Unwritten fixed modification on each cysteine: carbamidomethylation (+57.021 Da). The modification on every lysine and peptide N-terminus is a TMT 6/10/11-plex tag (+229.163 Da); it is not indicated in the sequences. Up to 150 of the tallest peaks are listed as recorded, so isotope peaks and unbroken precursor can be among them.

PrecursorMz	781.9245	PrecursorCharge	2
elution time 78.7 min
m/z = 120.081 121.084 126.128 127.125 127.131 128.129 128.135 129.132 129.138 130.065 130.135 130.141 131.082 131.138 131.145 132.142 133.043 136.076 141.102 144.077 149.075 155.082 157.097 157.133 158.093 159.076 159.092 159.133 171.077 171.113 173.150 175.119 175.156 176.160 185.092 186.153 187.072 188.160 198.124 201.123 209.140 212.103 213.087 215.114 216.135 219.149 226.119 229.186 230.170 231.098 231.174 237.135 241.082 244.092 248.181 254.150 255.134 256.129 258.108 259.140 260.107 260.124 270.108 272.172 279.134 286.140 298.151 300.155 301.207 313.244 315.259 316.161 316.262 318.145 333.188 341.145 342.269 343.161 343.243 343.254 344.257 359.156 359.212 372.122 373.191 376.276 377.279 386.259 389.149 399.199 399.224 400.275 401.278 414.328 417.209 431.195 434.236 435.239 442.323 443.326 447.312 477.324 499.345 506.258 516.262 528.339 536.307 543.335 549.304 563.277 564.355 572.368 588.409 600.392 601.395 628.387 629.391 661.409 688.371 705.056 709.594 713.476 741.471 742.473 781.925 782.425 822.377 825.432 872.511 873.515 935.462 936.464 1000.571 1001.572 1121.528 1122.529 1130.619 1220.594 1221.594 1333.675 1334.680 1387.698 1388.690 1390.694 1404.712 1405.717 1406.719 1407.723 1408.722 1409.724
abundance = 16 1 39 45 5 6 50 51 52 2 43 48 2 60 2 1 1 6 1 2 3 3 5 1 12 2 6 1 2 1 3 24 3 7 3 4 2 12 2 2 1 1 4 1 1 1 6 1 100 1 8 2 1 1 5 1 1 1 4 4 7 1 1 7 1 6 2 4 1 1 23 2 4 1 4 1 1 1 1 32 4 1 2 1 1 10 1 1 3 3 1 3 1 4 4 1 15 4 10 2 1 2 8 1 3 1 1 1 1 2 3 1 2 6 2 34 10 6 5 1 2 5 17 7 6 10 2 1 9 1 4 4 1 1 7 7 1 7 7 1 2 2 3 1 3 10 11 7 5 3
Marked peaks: 175.119 = y1 +R; 333.188 = y3 +GT; 434.236 = y4 +T; 563.277 = y5 +E; 822.377 = y7 +MQ; 935.462 = y8 +I; 1121.528 = y10 +GE; 1220.594 = y11 +V; 343.254 = b1 +L; 442.323 = b2 +V; 499.345 = b3 +G; 628.387 = b4 +E; 741.471 = b5 +I; 872.511 = b6 +M; 1000.571 = b7 +Q; 158.093 = y1-NH3; 259.140 = y2-NH3; 316.161 = y3-NH3; 417.209 = y4-NH3; 315.259 = a1; 414.328 = a2; 600.392 = a4; 713.476 = a5; 781.925 = p²⁺; 260.124 = int(TGT); 286.140 = int(VGE); 300.155 = int(GEI); 341.145 = int(QET-H2O); 359.156 = int(QET); 373.191 = int(IMQ); 389.149 = int(MQE); 399.224 = int(VGEI); 431.195 = int(GEIM); 230.170 = intact tag; 126.128 = reporter ion; 127.125 = reporter ion; 127.131 = reporter ion; 128.129 = reporter ion; 128.135 = reporter ion; 129.132 = reporter ion; 129.138 = reporter ion; 130.135 = reporter ion; 130.141 = reporter ion; 131.138 = reporter ion; 131.145 = reporter ion; 132.142 = reporter ion M+1; 231.174 = intact tag M+1; 316.262 = a1 M+1; 344.257 = b1 M+1; 435.239 = y4 M+1; 443.326 = b2 M+1; 601.395 = a4 M+1; 629.391 = b4 M+1; 742.473 = b5 M+1; 782.425 = p²⁺ M+1; 873.515 = b6 M+1; 936.464 = y8 M+1; 1001.572 = b7 M+1; 1122.529 = y10 M+1; 1221.594 = y11 M+1
Interpretation: LVGEIMQETGTR
Confidence: 99%
Modified residues: only the fixed ones
Formula: C63[13C]4H116N17[15N]O22S
Calculated monoisotopic mass: 1561.8337 Da
Matched intensity: 77%
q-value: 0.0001
Species: Mus musculus

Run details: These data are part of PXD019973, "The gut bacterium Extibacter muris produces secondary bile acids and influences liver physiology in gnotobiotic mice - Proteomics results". Sample origin: Mus musculus. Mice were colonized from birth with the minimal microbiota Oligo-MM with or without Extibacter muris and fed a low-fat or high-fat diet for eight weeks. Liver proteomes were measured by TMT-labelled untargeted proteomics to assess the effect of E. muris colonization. Sample details: material: liver. For digestion, trypsin was used. The experiment used Q Exactive HF as its mass spectrometer.